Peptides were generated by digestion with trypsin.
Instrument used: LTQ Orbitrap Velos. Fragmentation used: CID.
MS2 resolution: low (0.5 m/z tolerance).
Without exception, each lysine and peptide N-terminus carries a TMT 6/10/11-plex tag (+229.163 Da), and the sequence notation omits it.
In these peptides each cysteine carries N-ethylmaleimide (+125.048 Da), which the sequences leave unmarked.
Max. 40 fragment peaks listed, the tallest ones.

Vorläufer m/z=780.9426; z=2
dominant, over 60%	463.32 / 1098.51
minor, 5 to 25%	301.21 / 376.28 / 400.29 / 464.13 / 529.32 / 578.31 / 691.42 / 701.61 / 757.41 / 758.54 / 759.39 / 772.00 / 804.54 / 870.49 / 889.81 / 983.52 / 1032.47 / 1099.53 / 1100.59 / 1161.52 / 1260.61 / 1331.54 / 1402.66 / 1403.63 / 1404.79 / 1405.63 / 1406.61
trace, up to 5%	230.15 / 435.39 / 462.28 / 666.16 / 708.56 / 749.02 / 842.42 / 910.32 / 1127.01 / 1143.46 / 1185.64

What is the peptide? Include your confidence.
- AVECLLDSK (confidence 0.99)

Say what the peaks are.
y1 = 376.28, y2 = 463.32, y3 = 578.31, y4 = 691.42, y5 = 804.54, y6 = 1032.47, y7 = 1161.52, y8 = 1260.61, b1 = 301.21, b2 = 400.29, b3 = 529.32, b4 = 757.41, b5 = 870.49, b6 = 983.52, b7 = 1098.51, b8 = 1185.64, y7-H2O = 1143.46, a5 = 842.42, precursor-H2O^2 = 772.00, y2 iso1 = 464.13, b7 iso1 = 1099.53